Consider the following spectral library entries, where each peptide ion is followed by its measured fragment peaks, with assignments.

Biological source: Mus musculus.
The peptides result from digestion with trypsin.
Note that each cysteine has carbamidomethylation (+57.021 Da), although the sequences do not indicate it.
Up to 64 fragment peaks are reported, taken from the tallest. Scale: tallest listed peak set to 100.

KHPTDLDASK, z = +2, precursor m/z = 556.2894
110.072 40 imm(H)
120.081 3
129.103 24 y1-H2O
139.395 3
143.834 3
147.113 6 y1
158.091 3
171.113 3
175.118 6
213.337 6
216.132 3 y2-H2O
231.100 6
231.124 77
234.143 5 y2
235.118 7 int(HP)
249.135 5 b2-NH3
266.161 18 b2
304.160 8
305.182 8 y3
314.134 6 int(PTD)
317.554 3
329.820 3
330.344 3
410.436 3
420.209 5 y4
423.713 4 y8²⁺
483.237 9 b9²⁺
484.724 4
492.241 24 y9²⁺
496.239 4
533.297 5 y5
542.245 10 int(PTDLD)
613.288 6
648.323 4 y6
679.306 4
749.367 4 y7
828.410 8 y8-H2O
846.419 100 y8
852.047 3
867.086 4
Posterior probability: 99%